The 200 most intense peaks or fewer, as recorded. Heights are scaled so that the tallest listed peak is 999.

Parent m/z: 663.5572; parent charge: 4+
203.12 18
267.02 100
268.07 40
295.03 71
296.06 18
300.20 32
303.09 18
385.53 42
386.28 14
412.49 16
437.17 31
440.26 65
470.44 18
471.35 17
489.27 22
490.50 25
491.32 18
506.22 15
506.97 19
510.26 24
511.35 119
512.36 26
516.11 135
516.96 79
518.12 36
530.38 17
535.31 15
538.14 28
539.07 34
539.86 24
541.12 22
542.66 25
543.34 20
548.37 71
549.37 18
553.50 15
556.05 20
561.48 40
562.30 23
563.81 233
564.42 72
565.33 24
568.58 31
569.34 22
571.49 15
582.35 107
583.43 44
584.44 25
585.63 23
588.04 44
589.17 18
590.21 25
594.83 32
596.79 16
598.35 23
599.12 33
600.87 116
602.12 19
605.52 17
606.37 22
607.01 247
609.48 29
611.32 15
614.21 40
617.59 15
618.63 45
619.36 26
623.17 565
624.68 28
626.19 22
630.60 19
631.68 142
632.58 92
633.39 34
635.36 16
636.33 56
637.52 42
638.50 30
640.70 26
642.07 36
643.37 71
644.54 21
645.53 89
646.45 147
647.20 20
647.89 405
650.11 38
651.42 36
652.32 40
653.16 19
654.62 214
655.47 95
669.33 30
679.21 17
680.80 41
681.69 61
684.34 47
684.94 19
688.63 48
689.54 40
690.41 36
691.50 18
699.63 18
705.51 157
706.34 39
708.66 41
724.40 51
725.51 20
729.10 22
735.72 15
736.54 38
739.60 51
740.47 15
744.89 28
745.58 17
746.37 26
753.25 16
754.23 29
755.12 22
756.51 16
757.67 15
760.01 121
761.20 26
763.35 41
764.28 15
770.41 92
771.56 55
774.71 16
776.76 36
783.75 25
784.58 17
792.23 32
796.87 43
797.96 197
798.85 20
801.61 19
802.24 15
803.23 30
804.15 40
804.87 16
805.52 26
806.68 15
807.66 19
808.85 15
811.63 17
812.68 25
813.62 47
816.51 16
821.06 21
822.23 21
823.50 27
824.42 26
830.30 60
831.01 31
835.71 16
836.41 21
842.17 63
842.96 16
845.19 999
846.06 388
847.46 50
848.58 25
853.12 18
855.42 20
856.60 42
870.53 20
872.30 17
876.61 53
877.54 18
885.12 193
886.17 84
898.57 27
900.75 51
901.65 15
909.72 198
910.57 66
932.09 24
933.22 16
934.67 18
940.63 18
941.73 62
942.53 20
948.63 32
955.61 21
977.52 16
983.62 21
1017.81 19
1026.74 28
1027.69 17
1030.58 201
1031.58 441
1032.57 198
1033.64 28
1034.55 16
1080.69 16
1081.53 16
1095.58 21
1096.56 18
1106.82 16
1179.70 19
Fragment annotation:
y(4)	440.26
y(5)	511.35
y(5) 13C	512.36
y(6)	582.35
y(6) 13C	583.43
b(11)(2+)	646.45
y(7)	669.33
y(21)(3+)	705.51
y(22)(3+)	760.01
y(8)	770.41
y(8) 13C	771.56
y(23)(3+)	797.96
b(16)(2+)	885.12
First choice: YPNYAM(ox)NVGHQGEYAGITSAAHAGR - 0.99
Chemical formula: C114H167N35O37S
Precursor error: +0.5 ppm
Cleavages seen: 10 of 24
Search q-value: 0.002
Precursor neutral mass: 2650.200 Da

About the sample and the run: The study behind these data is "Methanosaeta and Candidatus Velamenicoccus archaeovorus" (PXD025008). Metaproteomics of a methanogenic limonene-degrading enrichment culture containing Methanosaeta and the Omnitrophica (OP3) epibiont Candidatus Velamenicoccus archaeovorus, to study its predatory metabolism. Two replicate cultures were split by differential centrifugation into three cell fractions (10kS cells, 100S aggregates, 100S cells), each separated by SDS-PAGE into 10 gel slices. Sample conditions: run type: fraction series; organism: Methanosaeta and Candidatus Velamenicoccus archaeovorus (enrichment culture); material: cells; medium: methanogenic medium with limonene as carbon source; fraction: gel slice 10. Protein cleavage by trypsin. MS/MS on LTQ Orbitrap Velos, fragmentation by CID. Fragments were measured at unit resolution, so match them within 0.5 m/z.